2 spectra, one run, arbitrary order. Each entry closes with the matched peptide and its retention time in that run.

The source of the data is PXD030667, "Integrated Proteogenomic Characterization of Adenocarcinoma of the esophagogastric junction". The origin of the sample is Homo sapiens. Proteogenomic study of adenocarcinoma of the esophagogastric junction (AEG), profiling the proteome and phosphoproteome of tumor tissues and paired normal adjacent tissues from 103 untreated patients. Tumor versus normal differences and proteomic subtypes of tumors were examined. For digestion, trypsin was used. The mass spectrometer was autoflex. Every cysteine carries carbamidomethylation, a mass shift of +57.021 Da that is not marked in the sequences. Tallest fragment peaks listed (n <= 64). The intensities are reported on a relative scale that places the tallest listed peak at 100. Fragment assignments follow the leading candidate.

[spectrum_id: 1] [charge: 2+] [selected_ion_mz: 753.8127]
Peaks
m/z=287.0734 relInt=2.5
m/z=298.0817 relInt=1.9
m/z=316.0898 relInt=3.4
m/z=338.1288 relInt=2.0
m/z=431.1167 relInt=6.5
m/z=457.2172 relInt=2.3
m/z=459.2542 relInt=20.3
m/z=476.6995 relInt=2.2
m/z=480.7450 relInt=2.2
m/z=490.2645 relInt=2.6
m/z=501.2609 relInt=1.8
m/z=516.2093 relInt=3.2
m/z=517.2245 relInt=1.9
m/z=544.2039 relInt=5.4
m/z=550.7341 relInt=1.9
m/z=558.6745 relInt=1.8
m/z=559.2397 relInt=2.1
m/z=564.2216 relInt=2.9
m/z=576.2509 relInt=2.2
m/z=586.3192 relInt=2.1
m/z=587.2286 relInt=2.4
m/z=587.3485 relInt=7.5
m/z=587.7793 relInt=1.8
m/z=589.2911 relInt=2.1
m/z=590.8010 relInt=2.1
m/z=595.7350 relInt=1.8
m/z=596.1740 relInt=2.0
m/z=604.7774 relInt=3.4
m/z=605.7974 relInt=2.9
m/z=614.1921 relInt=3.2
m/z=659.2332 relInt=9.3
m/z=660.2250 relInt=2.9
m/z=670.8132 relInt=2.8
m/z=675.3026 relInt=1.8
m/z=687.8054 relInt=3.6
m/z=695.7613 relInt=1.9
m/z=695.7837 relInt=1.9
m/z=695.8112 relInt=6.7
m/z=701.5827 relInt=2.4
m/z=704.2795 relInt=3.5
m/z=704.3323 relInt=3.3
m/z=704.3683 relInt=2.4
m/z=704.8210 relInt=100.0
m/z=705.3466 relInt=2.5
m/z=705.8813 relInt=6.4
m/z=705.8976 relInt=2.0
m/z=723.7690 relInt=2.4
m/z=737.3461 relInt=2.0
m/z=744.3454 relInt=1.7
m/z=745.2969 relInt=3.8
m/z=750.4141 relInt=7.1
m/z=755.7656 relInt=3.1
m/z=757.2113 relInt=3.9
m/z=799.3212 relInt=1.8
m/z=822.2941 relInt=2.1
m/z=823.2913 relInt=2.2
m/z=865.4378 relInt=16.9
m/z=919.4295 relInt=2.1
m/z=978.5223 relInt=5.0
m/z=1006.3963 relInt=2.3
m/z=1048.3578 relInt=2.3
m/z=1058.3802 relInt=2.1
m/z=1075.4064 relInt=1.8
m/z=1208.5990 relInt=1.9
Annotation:
y4+: 459.2542
y5+ +K: 587.3485
y6+ +Y: 750.4141
y7+ +D: 865.4378
y8+ +I: 978.5223
b6+: 757.2113
b8+ +YK: 1048.3578
b4-H3PO4+: 431.1167
b5-H3PO4+: 544.2039
b6-H3PO4+: 659.2332
b7-H3PO4+: 822.2941
precursor-H3PO4++: 704.8210
precursor-NH3++: 745.2969
internal YKPT: 490.2645
b7-H3PO4+ iso1: 823.2913
Candidate peptides:
1. S(ph)MDDIDYKPTNK (0.99)
Eluted at 26.9 min

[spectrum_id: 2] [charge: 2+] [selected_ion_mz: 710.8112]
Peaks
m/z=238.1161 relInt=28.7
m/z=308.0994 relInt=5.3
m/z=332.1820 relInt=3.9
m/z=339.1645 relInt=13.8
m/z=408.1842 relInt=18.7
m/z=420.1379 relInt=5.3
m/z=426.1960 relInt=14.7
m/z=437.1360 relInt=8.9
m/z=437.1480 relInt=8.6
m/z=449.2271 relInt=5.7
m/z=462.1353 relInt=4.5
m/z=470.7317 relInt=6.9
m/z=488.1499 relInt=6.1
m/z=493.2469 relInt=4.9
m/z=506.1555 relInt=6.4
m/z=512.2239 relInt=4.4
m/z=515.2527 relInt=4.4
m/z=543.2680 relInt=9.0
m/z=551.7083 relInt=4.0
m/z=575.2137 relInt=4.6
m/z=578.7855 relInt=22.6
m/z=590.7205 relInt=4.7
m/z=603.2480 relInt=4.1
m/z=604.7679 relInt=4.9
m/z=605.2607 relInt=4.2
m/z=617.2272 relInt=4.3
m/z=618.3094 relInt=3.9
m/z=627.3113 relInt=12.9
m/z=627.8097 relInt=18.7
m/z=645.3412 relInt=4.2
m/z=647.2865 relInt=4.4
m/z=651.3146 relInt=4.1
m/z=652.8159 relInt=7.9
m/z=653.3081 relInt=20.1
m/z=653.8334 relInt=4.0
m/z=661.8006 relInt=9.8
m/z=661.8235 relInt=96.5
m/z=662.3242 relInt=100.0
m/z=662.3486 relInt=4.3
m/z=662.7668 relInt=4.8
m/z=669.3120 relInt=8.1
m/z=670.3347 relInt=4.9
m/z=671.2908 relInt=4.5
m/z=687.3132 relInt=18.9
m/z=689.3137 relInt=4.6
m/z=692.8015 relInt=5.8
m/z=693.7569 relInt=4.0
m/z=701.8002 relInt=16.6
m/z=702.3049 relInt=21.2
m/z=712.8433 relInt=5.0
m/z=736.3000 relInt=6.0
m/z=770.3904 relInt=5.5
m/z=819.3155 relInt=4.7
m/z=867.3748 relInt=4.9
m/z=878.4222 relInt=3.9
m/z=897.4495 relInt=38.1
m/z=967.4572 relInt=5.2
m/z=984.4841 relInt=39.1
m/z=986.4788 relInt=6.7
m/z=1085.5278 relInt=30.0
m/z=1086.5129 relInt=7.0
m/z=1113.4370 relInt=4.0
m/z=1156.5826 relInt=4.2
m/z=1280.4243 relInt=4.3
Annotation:
y6+: 687.3132
y8+ +PI: 897.4495
y8++: 449.2271
y9+ +S: 984.4841
y10+ +T: 1085.5278
y10++: 543.2680
y11++ +A: 578.7855
y12++ +P: 627.3113
y9-NH3+: 967.4572
y12-H2O++: 618.3094
b3-H3PO4+: 238.1161
b4-H3PO4+: 339.1645
b5-H3PO4+: 426.1960
a3+: 308.0994
precursor-H3PO4++: 661.8235
precursor-H2O++: 701.8002
y12++ iso1: 627.8097
precursor-H3PO4++ iso1: 662.3242
precursor-H2O++ iso1: 702.3049
Candidate peptides:
1. S(ph)PATSPISSNSHR (0.99)
Eluted at 16.3 min